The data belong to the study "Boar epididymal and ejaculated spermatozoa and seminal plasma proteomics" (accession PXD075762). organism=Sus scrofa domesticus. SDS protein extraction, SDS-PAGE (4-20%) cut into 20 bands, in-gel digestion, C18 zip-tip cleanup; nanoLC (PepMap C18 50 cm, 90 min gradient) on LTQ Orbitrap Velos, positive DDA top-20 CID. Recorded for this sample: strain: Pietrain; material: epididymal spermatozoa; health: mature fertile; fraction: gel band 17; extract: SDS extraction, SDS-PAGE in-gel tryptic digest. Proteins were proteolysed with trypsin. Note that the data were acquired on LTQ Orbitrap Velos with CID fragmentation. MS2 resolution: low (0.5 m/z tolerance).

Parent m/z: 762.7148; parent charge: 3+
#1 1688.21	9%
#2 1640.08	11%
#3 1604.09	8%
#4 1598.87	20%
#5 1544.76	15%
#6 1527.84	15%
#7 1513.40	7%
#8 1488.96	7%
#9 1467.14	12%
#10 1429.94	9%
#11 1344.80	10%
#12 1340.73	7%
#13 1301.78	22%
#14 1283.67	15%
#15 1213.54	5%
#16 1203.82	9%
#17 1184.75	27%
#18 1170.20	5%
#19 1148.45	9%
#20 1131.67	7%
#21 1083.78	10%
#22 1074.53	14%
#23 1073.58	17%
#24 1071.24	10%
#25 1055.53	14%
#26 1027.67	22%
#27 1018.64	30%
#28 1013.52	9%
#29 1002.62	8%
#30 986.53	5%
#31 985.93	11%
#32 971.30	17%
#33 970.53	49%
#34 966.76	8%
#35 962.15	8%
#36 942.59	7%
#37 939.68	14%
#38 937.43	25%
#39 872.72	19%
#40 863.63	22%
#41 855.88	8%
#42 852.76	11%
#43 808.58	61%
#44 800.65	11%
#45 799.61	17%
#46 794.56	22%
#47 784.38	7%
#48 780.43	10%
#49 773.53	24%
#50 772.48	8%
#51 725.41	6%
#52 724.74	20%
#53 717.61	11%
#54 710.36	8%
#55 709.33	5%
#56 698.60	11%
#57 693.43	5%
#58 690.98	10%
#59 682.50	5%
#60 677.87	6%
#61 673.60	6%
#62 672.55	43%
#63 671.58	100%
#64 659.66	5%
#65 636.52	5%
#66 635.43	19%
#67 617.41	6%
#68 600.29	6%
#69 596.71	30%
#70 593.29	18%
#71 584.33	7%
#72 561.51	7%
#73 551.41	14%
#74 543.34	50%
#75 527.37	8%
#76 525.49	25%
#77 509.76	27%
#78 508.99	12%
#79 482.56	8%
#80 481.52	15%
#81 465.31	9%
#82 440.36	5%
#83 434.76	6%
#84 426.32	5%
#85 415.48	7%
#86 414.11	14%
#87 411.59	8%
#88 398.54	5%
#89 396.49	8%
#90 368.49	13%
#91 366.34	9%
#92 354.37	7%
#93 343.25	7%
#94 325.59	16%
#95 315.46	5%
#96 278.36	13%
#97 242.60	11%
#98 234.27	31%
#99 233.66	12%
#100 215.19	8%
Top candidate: SLNVEPDGTGLTC(cam)SLAPNIISQ 99%
Modifications: carbamidomethylation on C13
Elemental formula: C96H160N26O36S
Monoisotopic mass: 2285.1209 Da
Precursor error: +0.7 ppm
Share of listed intensity explained: 36%
Bonds covered: 9 of 21
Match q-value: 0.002
Protein: Peroxiredoxin-5 (PRDX5, A0A8D0VPF4)
Protein's organism: Sus scrofa
Termini: one end was not made by the enzyme
Order not shown by the fragments: S1-N3, V4-E5, P6-G10, S14-L15, P17-I20, S21-Q22
Peaks accounted for: 234.27 = y2 | 671.58 = y6 | 1203.82 = y11 | 315.46 = b3 | 543.34 = b5 | 970.53 = b10 | 1083.78 = b11 | 1184.75 = b12 | 1344.80 = b13 | 1544.76 = b15 | 808.58 = b16²⁺ | 525.49 = b5-H2O | 794.56 = b8-H2O | 1527.84 = b15-NH3 | 1598.87 = b16-NH3 | 799.61 = b16-H2O²⁺ | 672.55 = y6+i